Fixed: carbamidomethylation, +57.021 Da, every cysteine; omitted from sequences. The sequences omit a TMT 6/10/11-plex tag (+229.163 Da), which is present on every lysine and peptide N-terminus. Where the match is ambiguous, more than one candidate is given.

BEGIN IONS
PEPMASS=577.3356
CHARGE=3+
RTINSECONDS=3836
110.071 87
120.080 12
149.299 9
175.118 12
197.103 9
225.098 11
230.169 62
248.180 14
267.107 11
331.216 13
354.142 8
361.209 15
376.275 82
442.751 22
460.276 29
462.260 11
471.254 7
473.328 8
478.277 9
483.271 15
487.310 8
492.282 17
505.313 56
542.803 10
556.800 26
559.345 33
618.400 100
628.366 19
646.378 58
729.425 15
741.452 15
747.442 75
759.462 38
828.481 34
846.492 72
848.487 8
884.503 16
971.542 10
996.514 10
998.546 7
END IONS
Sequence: MVVSLSHELEK (99%)
Chemical formula: C71[13C]8H134N16[15N]2O22S | Error: -0.0 ppm | Bond coverage: 10 of 10 | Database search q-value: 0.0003 | Protein: Tuftelin-interacting protein 11 (Tfip11, Q9ERA6) | Organism: Mus musculus | Measured neutral mass: 1728.985 Da | Peptide ends: one end was not made by the enzyme | Order not fixed by the main ion series: none
Identified fragments: 110.071 imm. H; 197.103 internal SH-28; 225.098 internal SH; 230.169 whole tag; 267.107 internal HE; 354.142 internal SHE; 361.209 b(1); 376.275 y(1); 442.751 y(5)^2; 460.276 b(2); 483.271 b(7)-18^2; 487.310 y(2)-18; 492.282 b(7)^2; 505.313 y(2); 556.800 b(8)^2; 559.345 b(3); 618.400 y(3); 628.366 b(4)-18; 646.378 b(4); 729.425 y(4)-18; 741.452 b(5)-18; 747.442 y(4); 759.462 b(5); 828.481 b(6)-18; 846.492 b(6); 884.503 y(5); 971.542 y(6)

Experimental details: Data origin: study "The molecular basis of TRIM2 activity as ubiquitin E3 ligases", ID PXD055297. Species in the dataset: Homo sapiens and Mus musculus. The sample: method: TMT isobaric labelling, high pH reversed-phase fractionation, nanoLC-MS/MS DDA; fraction: fraction 3. The peptides result from digestion with trypsin. Acquired with HCD fragmentation.